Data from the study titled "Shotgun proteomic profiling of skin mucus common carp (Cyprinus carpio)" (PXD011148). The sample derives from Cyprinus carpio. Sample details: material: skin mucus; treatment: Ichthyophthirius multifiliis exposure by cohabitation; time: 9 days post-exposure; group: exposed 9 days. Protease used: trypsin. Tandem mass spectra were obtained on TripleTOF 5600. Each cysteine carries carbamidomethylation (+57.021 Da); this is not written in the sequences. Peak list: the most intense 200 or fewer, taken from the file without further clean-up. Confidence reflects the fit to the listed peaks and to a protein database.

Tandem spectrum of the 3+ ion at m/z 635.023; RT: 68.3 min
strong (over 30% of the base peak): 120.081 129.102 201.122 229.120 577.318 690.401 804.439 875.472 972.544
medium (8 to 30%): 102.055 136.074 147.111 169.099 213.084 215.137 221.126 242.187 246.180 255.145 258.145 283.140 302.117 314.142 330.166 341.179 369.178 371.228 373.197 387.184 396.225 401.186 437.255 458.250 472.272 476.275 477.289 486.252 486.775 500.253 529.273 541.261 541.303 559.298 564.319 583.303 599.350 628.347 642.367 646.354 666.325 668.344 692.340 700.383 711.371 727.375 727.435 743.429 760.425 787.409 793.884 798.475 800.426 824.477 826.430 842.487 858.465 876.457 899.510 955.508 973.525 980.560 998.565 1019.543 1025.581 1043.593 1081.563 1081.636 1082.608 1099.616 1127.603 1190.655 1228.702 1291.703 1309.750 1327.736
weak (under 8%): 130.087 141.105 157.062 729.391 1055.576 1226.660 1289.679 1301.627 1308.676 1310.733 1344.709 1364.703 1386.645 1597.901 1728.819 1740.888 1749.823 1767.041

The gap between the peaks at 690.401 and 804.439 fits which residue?
Delta = 114.038; match: asparagine (N) (residue mass 114.043).

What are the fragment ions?
147.111 y1, 246.180 y2, 476.275 y4, 577.318 y5, 690.401 y6, 804.439 y7, 875.472 y8, 972.544 y9, 486.775 y9^2, 1043.593 y10, 1190.655 y11, 1291.703 y12, 646.354 y12^2, 1099.616 b11, 129.102 y1-H2O, 130.087 y1-NH3, 559.298 y5-H2O, 787.409 y7-NH3, 858.465 y8-NH3, 955.508 y9-NH3, 1025.581 y10-H2O, 541.303 b11-H2O^2, 283.140 internal-PAN, 330.166 internal-TEV, 396.225 internal-PANL, 102.055 imm. E, 120.081 imm. F

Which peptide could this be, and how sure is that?
KPGMVVTFAPANLTTEVK
Probability: 0.90

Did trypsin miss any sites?
No missed sites.